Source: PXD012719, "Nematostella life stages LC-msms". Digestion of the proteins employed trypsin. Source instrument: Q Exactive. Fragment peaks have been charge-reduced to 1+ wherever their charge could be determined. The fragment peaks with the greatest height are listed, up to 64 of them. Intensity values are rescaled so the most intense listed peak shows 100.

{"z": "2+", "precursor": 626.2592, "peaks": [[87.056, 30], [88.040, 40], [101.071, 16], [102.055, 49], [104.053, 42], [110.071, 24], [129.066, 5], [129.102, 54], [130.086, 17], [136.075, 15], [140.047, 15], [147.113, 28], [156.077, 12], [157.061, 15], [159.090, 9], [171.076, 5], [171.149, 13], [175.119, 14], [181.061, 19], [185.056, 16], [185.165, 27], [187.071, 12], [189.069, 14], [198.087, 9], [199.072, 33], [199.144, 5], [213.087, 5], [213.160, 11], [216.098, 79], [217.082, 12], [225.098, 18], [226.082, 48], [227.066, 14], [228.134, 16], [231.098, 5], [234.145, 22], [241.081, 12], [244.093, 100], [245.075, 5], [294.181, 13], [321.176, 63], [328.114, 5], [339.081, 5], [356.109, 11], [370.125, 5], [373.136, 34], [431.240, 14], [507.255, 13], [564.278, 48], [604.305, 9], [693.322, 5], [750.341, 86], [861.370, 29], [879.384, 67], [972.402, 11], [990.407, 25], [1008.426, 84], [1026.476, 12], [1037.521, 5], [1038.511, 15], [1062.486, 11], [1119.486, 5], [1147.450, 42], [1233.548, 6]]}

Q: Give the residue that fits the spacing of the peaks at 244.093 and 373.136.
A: Difference 129.043, in line with glutamate (E) (residue mass 129.043).

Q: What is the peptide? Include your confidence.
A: NEEEGEGWSSK (prob. 0.99)

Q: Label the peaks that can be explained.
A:
- b2, 244.093
- y7, 750.341
- y9, 1008.426
- a2, 216.098
- y8, 879.384
- y3, 321.176
- y1-H2O, 129.102
- imm(E), 102.055
- b2-H2O, 226.082
- y5, 564.278
- b3, 373.136
- a1, 87.056
- y8-H2O, 861.370
- y1, 147.113
- y9-H2O, 990.407
- y2, 234.145
- y1-NH3, 130.086
- b2-NH3, 227.066
- y4, 507.255
- internal EG, 187.071
- b3-NH3, 356.109
- imm(W), 159.090
- y6, 693.322

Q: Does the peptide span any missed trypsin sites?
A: No, none.

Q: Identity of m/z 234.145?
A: The signal at m/z 234.145 is annotated y2: the last 2 residues (SK), charge 1+.

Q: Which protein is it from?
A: Protein SEC13 homolog (NEMVEDRAFT_v1g243846, A7S9W6), residues 245 to 255.